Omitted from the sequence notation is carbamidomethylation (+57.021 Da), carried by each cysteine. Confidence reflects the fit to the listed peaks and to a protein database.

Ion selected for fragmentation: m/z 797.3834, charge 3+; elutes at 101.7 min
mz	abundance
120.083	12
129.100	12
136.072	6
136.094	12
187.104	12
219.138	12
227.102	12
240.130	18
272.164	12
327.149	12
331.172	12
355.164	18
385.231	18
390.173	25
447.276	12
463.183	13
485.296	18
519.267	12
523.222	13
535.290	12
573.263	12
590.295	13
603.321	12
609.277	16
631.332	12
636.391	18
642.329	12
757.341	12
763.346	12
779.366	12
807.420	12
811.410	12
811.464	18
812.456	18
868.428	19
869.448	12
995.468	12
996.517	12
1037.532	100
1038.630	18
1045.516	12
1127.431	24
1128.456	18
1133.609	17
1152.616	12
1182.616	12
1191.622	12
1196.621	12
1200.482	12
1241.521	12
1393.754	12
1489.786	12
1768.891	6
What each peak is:
ion	m/z
imm(F)	120.083
imm(Y)	136.072
IM[+15.9949]DS internal	463.183
y8^2	519.267
y4	535.290
y8	1037.532
b9	1127.431
y9-NH3	1133.609
Top hit: VFIM[+15.9949]DSCEELIPEYLNFVR
Probability correct: 0.60

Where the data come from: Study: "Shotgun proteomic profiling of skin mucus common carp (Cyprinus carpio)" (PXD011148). Source organism: Cyprinus carpio. Sample conditions: material: skin mucus; treatment: non-exposed control; group: non-exposed control. Proteolytic enzyme: trypsin. Tandem mass spectra were obtained on TripleTOF 5600.